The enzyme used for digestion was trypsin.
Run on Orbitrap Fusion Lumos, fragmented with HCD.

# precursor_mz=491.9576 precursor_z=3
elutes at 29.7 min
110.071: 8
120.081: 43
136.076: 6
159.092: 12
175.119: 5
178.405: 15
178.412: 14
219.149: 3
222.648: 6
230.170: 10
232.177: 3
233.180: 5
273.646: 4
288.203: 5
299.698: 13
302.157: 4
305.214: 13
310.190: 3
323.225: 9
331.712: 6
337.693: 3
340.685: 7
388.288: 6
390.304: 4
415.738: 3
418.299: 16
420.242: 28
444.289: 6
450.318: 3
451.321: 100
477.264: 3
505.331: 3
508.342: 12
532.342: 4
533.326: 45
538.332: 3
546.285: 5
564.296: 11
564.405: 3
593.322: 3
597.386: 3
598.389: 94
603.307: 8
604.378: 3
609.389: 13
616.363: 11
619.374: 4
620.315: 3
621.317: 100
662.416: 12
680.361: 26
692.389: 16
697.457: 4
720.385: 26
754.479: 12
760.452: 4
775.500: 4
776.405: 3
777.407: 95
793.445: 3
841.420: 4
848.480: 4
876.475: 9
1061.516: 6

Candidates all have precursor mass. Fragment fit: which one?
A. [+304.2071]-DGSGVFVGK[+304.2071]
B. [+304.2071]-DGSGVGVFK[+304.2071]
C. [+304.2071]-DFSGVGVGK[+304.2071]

B; [+304.2071]-DGSGVGVFK[+304.2071]. b and y ions with a match: 8 for A, 12 for B and 3 for C.

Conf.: very strong
Interpreted peaks: 451.321 = y1, 598.389 = y2, 299.698 = y2 2+, 697.457 = y3, 754.479 = y4, 420.242 = b1, 477.264 = b2, 564.296 = b3, 621.317 = b4, 720.385 = b5, 777.407 = b6, 876.475 = b7, 546.285 = b3-H2O, 603.307 = b4-H2O, 593.322 = a4, 692.389 = a5, 848.480 = a7, 120.081 = F immonium, 305.214 = intact tag